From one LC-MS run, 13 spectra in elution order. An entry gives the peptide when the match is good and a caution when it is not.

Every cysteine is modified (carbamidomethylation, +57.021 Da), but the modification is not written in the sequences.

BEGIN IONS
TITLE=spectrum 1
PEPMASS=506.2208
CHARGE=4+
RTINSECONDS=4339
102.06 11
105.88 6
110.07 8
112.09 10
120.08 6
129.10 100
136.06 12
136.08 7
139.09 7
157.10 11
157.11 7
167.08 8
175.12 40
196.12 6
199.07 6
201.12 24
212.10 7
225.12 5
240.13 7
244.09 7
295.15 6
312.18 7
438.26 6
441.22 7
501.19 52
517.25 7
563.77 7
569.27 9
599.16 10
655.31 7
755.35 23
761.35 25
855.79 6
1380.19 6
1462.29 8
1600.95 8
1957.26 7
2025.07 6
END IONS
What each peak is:
y1	175.12
y2	312.18
y3	441.22
y4	569.27
y5	755.35
y8²⁺	563.77
b4	599.16
y1-H2O	157.11
y2-NH3	295.15
y10-NH3²⁺	655.31
y12-NH3²⁺	761.35
b4-H3PO4	501.19
internal SL	201.12
internal NE	244.09
immonium E	102.06
immonium H	110.07
immonium R-NH3	112.09
Sequence: RCS(ph)DPSLNEKWQEHR - confident, 98%

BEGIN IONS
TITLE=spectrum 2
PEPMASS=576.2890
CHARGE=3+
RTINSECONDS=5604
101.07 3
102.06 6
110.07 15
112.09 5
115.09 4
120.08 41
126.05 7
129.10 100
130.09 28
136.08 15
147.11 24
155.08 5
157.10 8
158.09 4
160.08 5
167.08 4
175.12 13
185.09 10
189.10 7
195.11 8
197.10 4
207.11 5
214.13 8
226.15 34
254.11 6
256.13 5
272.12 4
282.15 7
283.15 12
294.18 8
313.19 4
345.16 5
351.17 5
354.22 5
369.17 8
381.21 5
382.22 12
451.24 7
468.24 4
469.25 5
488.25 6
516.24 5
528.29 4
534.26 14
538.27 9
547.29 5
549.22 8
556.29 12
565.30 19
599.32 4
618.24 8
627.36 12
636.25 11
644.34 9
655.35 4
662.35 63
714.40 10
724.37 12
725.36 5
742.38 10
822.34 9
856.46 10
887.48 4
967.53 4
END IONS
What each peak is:
y1	147.11
y2	294.18
y3	381.21
y4	468.24
y5	565.30
y5²⁺	283.15
y6	662.35
b2	214.13
y1-H2O	129.10
y1-NH3	130.09
y5-H2O	547.29
y6-H2O	644.34
b2-NH3	197.10
b4-H3PO4	382.22
b5-H3PO4	469.25
b5-H2O	549.22
b6-H3PO4	556.29
b6-H2O	636.25
b7-H3PO4	655.35
b8-H3PO4	742.38
b8-H2O	822.34
b10-H3PO4	967.53
internal SP-CO	157.10
internal SP-H2O	167.08
internal SP	185.09
internal PP	195.11
internal PK	226.15
internal PSS-H2O	254.11
internal PSS	272.12
internal PPS	282.15
internal SPK	313.19
internal PPSS	369.17
internal PPSSF	516.24
immonium R-NH3	112.09
immonium F	120.08
Sequence: RGS(ph)VSSVSPKPPSSFK - fairly confident, 90%; alternatively RGSVS(ph)SVSPKPPSSFK - doubtful, 5%
Localization is not certain.

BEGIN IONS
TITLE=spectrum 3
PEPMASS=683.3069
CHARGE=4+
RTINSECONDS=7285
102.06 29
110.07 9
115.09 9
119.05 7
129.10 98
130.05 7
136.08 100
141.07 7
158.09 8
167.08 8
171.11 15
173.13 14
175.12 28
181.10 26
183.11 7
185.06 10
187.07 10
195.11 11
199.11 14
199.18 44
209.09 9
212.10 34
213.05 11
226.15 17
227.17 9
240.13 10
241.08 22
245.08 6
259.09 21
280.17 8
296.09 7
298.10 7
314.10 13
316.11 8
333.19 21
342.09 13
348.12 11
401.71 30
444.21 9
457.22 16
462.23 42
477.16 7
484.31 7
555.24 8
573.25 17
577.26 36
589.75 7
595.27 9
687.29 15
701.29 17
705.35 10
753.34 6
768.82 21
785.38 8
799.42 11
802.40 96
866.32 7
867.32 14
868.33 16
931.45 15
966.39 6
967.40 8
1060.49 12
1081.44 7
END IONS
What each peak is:
y1	175.12
y3	333.19
y4	462.23
y5	577.26
y6	705.35
y7	802.40
y7²⁺	401.71
y8	931.45
y9	1060.49
y10²⁺	595.27
b2	227.17
b4	484.31
b7	799.42
y1-NH3	158.09
y7-NH3	785.38
y8-H2O²⁺	457.22
y12-H3PO4²⁺	687.29
y13-H3PO4²⁺	768.82
a2	199.18
internal PT-CO	171.11
internal PT-H2O	181.10
internal EG	187.07
internal PT	199.11
internal PK	226.15
internal EE-H2O	241.08
internal DE	245.08
internal EE	259.09
internal EGE-H2O	298.10
internal EGE	316.11
immonium E	102.06
immonium Y	136.08
Sequence: LLKEGEEPTVYS(ph)DEEEPKDESAR - confident, 99%

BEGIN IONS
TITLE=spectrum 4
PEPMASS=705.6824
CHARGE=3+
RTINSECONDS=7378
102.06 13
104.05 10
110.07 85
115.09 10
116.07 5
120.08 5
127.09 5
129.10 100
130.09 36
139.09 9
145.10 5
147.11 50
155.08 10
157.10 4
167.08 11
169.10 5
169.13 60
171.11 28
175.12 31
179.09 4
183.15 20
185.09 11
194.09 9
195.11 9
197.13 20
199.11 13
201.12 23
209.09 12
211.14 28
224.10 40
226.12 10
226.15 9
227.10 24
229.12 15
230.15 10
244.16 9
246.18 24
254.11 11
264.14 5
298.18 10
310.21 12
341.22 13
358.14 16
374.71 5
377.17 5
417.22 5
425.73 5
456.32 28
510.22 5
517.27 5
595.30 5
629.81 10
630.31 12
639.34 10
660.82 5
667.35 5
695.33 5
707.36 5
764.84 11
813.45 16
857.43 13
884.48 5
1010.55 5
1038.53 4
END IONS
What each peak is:
y1	147.11
y2	246.18
y4	456.32
y7	813.45
y8	884.48
y12²⁺	639.34
b15²⁺	764.84
y1-H2O	129.10
y1-NH3	130.09
y11-NH3²⁺	595.30
b2-H2O	155.08
a2	145.10
internal PLV	310.21
internal PEM	358.14
internal PEMPLV	667.35
immonium E	102.06
immonium M	104.05
immonium H	110.07
Sequence: ATS(ph)PSKSVAHGQAPEMPLVK - tentative, 40%; alternatively AT(ph)SPSKSVAHGQAPEMPLVK - doubtful, 20%; alternatively ATSPS(ph)KSVAHGQAPEMPLVK - doubtful, 20%; alternatively ATSPSKS(ph)VAHGQAPEMPLVK - doubtful, 5%
Localization is not certain.

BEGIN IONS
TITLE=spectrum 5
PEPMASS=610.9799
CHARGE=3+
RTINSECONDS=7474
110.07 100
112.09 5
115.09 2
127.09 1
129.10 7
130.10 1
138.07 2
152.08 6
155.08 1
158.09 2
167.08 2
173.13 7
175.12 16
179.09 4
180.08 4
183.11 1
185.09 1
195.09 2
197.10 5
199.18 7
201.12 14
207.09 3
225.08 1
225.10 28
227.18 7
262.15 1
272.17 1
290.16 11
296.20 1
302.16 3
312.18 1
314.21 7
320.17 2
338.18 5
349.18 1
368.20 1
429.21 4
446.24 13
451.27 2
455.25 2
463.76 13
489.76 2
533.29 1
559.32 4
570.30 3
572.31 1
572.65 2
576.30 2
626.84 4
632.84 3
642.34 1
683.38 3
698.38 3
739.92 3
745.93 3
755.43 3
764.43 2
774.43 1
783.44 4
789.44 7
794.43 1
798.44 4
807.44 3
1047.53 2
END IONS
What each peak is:
y1	175.12
y2	262.15
y3	349.18
y4	446.24
y5	559.32
y8²⁺	463.76
b2	225.10
b3	338.18
b4	451.27
y1-NH3	158.09
y4-NH3	429.21
y8-NH3²⁺	455.25
y15-H3PO4²⁺	798.44
b2-H2O	207.09
b3-H2O	320.17
a2	197.10
internal PS-H2O	167.08
internal SL-CO	173.13
internal SL-H2O	183.11
internal PS	185.09
internal LL-CO	199.18
internal SL	201.12
internal LL	227.18
internal SLL-H2O	296.20
internal SLL	314.21
internal PNR	368.20
immonium H	110.07
immonium R-NH3	112.09
Sequence: HSLLLSSS(ph)PNRIPSSR - leaning, 70%; alternatively HSLLLS(ph)SSPNRIPSSR - doubtful, 15%; alternatively HSLLLSS(ph)SPNRIPSSR - doubtful, 15%
Localization is not certain.

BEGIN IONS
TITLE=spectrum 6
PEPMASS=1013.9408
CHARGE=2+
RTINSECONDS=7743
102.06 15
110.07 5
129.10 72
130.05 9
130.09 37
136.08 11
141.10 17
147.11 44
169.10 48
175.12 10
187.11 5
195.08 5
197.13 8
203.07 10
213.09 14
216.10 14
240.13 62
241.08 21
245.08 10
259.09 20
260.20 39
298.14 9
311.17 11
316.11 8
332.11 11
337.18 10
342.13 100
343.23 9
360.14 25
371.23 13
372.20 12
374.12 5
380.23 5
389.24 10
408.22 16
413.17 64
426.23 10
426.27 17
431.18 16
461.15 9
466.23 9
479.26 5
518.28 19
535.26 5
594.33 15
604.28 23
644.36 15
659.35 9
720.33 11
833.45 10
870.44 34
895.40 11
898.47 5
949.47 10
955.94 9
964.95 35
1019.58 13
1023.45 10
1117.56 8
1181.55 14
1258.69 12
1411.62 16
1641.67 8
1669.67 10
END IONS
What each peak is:
y1	147.11
y2	260.20
y3	389.24
y4	518.28
y6	720.33
b2	216.10
b3	372.20
b4	535.26
y1-H2O	129.10
y1-NH3	130.09
y3-H2O	371.23
b5-H3PO4	604.28
b8-H3PO4	895.40
b10-H3PO4	1023.45
b14-H3PO4	1411.62
parent-H3PO4²⁺	964.95
internal SDE	332.11
internal DEE	374.12
internal VSDE	431.18
internal SDEE	461.15
immonium E	102.06
immonium Y	136.08
Sequence: SQRYS(ph)GAYGASVSDEELK - fairly confident, 95%

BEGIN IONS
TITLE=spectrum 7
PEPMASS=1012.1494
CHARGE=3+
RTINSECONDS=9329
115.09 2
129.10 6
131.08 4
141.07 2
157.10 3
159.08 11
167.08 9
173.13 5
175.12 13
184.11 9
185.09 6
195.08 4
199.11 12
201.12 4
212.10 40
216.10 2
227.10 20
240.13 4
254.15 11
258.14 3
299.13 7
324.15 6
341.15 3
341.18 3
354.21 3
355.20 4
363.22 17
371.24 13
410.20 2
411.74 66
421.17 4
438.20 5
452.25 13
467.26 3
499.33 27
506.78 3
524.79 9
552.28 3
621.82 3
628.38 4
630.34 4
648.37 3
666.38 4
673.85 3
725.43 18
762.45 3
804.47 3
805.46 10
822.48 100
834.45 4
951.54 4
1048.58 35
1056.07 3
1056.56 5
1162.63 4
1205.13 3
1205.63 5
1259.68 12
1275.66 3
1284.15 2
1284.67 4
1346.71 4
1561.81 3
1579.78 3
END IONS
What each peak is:
y1	175.12
y3	371.24
y4	499.33
y5	628.38
y6	725.43
y6²⁺	363.22
y7	822.48
y7²⁺	411.74
y9	1048.58
y9²⁺	524.79
y10	1162.63
y11	1259.68
y11²⁺	630.34
y12	1346.71
y12²⁺	673.85
b2	159.08
y3-NH3	354.21
y7-H2O	804.47
y7-NH3	805.46
y8-H2O²⁺	467.26
y11-NH3²⁺	621.82
y19-H3PO4²⁺	1056.07
b2-H2O	141.07
b3-H2O	254.15
a2	131.08
internal SP-CO	157.10
internal SP-H2O	167.08
internal SL-CO	173.13
internal PN-CO	184.11
internal SP	185.09
internal PE-CO	199.11
internal SL	201.12
internal PN	212.10
internal GTG	216.10
internal PE	227.10
internal EK-H2O	240.13
internal EK	258.14
internal SPN	299.13
internal PEP	324.15
internal NPE	341.15
internal PEK	355.20
internal PNPE	438.20
internal PPEK	452.25
internal PPEKPV	648.37
Sequence: ASLGTGTAS(ph)PRTS(ph)LEVSPNPEPPEKPVR - doubtful, 20%; alternatively ASLGT(ph)GTASPRTS(ph)LEVSPNPEPPEKPVR - doubtful, 15%; alternatively ASLGTGT(ph)ASPRTS(ph)LEVSPNPEPPEKPVR - doubtful, 10%; alternatively ASLGTGTAS(ph)PRT(ph)SLEVSPNPEPPEKPVR - doubtful, 10%; alternatively other - tentative, 45%
Localization is not certain.

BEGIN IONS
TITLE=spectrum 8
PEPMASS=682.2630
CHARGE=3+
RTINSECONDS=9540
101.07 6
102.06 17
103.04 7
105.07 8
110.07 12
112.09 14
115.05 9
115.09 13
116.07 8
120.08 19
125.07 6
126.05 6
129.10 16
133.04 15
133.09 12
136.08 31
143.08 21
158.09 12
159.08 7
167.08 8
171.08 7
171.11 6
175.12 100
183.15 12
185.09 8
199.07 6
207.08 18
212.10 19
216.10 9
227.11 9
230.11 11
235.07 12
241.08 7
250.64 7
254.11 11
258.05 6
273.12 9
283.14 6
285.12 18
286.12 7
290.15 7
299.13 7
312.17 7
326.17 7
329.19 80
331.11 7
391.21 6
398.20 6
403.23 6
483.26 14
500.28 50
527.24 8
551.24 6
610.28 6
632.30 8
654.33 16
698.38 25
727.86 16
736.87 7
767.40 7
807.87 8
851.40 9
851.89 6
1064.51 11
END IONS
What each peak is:
y1	175.12
y2	290.15
y3	403.23
y4	500.28
y4²⁺	250.64
y6	698.38
y1-NH3	158.09
y2-NH3	273.12
y4-NH3	483.26
y7-H3PO4	767.40
y13-H3PO4²⁺	736.87
internal PLD	326.17
internal FSR	391.21
internal CFSR	551.24
immonium R-NH3	112.09
immonium F	120.08
immonium C(cam)	133.04
Sequence: M(ox)S(ph)CFSRPSMS(ph)PTPLDR - doubtful, 30%; alternatively M(ox)SCFSRPS(ph)MS(ph)PTPLDR - doubtful, 30%; alternatively M(ox)SCFS(ph)RPSMS(ph)PTPLDR - doubtful, 20%; alternatively other - doubtful, 20%
Localization is not certain.

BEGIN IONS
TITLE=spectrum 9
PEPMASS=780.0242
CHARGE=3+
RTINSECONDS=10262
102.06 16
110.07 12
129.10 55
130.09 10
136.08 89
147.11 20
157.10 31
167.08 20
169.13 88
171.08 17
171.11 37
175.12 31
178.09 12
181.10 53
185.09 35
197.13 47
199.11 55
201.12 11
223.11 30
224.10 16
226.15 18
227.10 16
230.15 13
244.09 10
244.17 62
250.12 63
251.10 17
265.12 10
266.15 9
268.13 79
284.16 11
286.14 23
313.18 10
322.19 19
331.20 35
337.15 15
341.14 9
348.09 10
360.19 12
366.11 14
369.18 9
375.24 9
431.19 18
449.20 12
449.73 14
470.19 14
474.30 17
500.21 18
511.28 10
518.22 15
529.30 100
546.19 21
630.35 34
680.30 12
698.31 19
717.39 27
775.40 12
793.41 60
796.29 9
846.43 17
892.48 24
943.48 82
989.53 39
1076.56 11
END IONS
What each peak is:
y1	147.11
y2	244.17
y3	331.20
y5	529.30
y6	630.35
y7	793.41
y8	892.48
y9	989.53
y10	1076.56
b2	251.10
b4	449.20
y1-H2O	129.10
y1-NH3	130.09
y2-H2O	226.15
y3-H2O	313.18
y3-H2O²⁺	157.10
y5-H2O	511.28
y7-H2O	775.40
b4-H2O	431.19
b5-H3PO4	518.22
b7-H2O	796.29
a2	223.11
internal SPV-H2O	266.15
internal SPT-H2O	268.13
internal SPV	284.16
internal SPT	286.14
internal PTS(ph)-H2O	348.09
internal PVY	360.19
internal PTS(ph)	366.11
immonium Y	136.08
Sequence: YSPTS(ph)PTYSPTSPVYTPTSPK - tentative, 45%; alternatively YSPTSPTYS(ph)PTSPVYTPTSPK - doubtful, 35%; alternatively YSPTSPTYSPT(ph)SPVYTPTSPK - doubtful, 5%; alternatively other - doubtful, 15%
Localization is not certain.

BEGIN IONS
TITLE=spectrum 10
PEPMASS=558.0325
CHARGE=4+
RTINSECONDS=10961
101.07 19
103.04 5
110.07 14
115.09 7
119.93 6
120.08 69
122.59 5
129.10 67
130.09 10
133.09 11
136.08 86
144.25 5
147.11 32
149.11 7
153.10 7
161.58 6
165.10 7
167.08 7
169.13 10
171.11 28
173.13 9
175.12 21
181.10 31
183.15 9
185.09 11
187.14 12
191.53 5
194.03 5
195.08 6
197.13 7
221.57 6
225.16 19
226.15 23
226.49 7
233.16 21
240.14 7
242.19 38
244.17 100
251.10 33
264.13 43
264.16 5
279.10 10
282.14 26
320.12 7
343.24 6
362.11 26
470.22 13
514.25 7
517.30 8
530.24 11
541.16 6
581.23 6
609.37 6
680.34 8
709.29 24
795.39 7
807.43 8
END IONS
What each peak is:
y1	147.11
y2	244.17
y2²⁺	122.59
y3	343.24
y5	517.30
y7	795.39
b2	242.19
b5	581.23
b6	709.29
y1-H2O	129.10
y1-NH3	130.09
y2-H2O	226.15
b2-NH3	225.16
internal PTTVD	514.25
immonium Q	101.07
immonium Y	136.08
Sequence: KLS(ph)GDQITLPTTVDYSSVPK - fairly confident, 85%; alternatively other - doubtful, 15%

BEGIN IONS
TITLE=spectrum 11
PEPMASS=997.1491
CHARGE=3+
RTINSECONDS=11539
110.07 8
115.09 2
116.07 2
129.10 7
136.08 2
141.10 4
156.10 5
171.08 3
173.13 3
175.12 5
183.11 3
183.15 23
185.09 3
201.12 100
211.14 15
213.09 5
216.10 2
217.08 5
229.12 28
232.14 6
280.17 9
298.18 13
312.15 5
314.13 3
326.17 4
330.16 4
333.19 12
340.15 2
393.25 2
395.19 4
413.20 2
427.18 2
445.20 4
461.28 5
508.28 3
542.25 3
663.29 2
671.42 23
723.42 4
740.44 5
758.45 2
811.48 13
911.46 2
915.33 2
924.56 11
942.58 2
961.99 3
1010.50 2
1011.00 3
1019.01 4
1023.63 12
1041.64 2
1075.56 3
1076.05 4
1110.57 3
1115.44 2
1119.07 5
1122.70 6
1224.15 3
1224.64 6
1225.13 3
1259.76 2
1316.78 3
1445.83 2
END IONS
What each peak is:
y1	175.12
y2	232.14
y3	333.19
y4	461.28
y6	671.42
b2	229.12
b3	330.16
b4	445.20
b5	542.25
y7-H3PO4	740.44
y8-H3PO4	811.48
y9-H3PO4	924.56
y10-H3PO4	1023.63
y11-H3PO4	1122.70
y12-H3PO4	1259.76
y13-H3PO4	1316.78
y14-H3PO4	1445.83
y14-H3PO4²⁺	723.42
y17-H3PO4²⁺	911.46
y18-H3PO4²⁺	961.99
y19-H3PO4²⁺	1019.01
y20-H3PO4²⁺	1075.56
y21-H3PO4²⁺	1119.07
y23-H3PO4²⁺	1224.15
b3-H2O	312.15
b4-H2O	427.18
a2	201.12
internal PL-CO	183.15
internal DP-CO	185.09
internal PL	211.14
internal DP	213.09
internal NT	216.10
internal TD	217.08
internal PLS-H2O	280.17
internal PLS	298.18
internal TDP	314.13
internal DPL	326.17
internal DPLS	413.20
immonium H	110.07
y20-H3PO4²⁺+i	1076.05
y23-H3PO4²⁺+i	1224.64
Sequence: DITDPLSLNTCTDEGHVVLAS(ph)PLKTGR - confident, 99%

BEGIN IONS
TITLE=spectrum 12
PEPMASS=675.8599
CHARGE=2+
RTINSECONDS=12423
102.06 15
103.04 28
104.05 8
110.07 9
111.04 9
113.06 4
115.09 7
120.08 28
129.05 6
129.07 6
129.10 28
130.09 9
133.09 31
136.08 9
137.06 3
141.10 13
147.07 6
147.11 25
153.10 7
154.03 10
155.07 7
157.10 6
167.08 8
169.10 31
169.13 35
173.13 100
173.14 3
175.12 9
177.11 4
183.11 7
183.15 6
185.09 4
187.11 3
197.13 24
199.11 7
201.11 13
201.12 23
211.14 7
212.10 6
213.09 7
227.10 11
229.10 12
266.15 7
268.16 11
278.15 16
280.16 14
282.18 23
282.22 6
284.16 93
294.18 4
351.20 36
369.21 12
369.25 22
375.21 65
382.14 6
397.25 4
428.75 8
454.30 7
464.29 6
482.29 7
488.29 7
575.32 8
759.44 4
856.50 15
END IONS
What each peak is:
y1	147.11
y2	278.15
y3	375.21
y4	488.29
y5	575.32
y7	759.44
y8	856.50
y8²⁺	428.75
b2	201.12
b3	382.14
y1-H2O	129.10
y1-NH3	130.09
b2-H2O	183.11
b3-H3PO4	284.16
b4-H3PO4	397.25
a2	173.13
internal PA-CO	141.10
internal PA	169.10
internal LP-CO	183.15
internal PM-CO	201.11
internal LP	211.14
internal PM	229.10
internal LPA	282.18
internal PALS	369.21
internal PALSL	482.29
immonium M	104.05
Sequence: SLT(ph)LPALSLPMK - fairly confident, 90%; alternatively S(ph)LTLPALSLPMK - doubtful, 10%
Localization is not certain.

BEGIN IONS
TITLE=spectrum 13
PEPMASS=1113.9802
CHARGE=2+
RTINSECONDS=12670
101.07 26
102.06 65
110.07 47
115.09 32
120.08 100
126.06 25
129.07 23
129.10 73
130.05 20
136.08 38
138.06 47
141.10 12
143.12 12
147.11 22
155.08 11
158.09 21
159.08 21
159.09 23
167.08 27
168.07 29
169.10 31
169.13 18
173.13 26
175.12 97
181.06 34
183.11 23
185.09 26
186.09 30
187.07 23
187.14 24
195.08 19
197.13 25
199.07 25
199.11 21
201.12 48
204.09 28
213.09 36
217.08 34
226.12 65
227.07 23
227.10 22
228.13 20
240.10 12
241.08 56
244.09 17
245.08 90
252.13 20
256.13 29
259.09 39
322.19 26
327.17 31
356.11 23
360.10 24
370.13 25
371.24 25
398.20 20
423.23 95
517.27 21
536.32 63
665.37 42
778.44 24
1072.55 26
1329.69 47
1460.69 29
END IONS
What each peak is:
y1	175.12
y2	322.19
y3	423.23
y4	536.32
y5	665.37
y6	778.44
b2	201.12
y1-NH3	158.09
b2-H2O	183.11
a2	173.13
immonium Q	101.07
immonium E	102.06
immonium F	120.08
Sequence: LSGQNAMGS(ph)QDS(ph)LLEITFR - leaning, 80%; alternatively LS(ph)GQNAMGSQDS(ph)LLEITFR - doubtful, 5%; alternatively other - doubtful, 15%
Localization is not certain.

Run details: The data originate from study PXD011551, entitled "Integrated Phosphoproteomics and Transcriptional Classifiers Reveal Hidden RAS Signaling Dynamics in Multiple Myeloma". Source organism: Homo sapiens. Phosphoproteomics of human multiple myeloma cell lines to study RAS-related signaling. Here two lines, MM.1S and AMO-1, are profiled in three biological replicates each, label-free. Protease: trypsin. MS2 spectra: HCD, acquired on Q Exactive Plus.